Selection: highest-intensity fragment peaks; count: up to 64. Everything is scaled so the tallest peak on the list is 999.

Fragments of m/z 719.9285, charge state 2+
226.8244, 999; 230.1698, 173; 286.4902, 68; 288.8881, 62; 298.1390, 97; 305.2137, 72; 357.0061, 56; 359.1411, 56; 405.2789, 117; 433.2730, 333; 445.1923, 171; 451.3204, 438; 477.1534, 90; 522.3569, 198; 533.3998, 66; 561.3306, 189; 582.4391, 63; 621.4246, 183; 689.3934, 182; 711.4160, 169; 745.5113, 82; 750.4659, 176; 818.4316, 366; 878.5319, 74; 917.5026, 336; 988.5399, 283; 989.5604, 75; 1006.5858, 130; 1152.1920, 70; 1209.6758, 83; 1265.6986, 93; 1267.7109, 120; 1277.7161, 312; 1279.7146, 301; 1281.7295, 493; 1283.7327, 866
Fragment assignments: y1 +K[+304.2071] (451.3204), y2 +A (522.3569), y3 +V (621.4246), y4 +E (750.4659), y5 +Q (878.5319), y6 +Q (1006.5858), b1 +[+304.2071]-Q (433.2730), b2 +Q (561.3306), b3 +Q (689.3934), b4 +E (818.4316), b5 +V (917.5026), b6 +A (988.5399), y6-NH3 (989.5604), a1 (405.2789), precursor-NH3²⁺ (711.4160), intact tag (305.2137)
Candidate: [+304.2071]-QQQEVAK[+304.2071]
Confidence: 0.99
Chemical formula: C50[13C]14H109N13[15N]4O19
Bonds covered: 6 of 6
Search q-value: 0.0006
Measured neutral mass: 1437.842 Da

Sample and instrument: The proteins were cleaved with trypsin. These spectra were measured on Orbitrap Fusion Lumos.